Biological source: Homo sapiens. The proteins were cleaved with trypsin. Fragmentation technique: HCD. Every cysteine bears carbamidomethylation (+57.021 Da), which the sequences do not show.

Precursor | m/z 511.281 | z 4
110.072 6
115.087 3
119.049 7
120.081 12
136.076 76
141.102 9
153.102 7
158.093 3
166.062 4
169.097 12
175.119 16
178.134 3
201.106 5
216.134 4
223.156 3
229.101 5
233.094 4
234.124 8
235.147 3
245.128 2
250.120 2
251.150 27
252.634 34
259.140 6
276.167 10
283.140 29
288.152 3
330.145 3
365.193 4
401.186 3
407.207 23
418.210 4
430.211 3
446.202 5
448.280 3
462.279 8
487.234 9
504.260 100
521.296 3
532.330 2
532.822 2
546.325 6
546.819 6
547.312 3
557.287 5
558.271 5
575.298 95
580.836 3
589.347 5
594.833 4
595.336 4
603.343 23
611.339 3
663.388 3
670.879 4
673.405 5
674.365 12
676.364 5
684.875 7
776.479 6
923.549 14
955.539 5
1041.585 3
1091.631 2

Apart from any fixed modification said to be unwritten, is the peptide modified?
The answer is no.

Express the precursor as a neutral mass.
The value is 2041.095 Da, the product of (m/z − 1.00728) and 4.

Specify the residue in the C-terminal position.
Arginine, i.e. R.

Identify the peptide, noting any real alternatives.
LHNKLGLFPANYVAPMTR (99%)

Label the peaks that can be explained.
504.260: y4+
575.298: y5+
136.076: imm. Y
252.634: y4++
283.140: internal-PAN
251.150: b2+
407.207: y3+
603.343: b11++
175.119: y1+
923.549: b8+
674.365: y6+
120.081: imm. F
169.097: internal-PA
276.167: y2+
141.102: internal-PA-CO
487.234: y4-NH3+
462.279: b8++
684.875: b12++
546.325: b10++
110.072: imm. H
776.479: b7+
259.140: y2-NH3+
201.106: internal-PM-CO
589.347: b5-NH3+
229.101: internal-PM
676.364: b12-NH3++
446.202: internal-PANY
557.287: y5-H2O+
558.271: y5-NH3+
595.336: b11-NH3++ isotope
594.833: b11-NH3++
233.094: internal-MT
365.193: b3+
223.156: a2+
158.093: y1-NH3+
401.186: internal-APMT
663.388: b6+
430.211: internal-FPAN
288.152: y5++
245.128: internal-FP
1091.631: b10+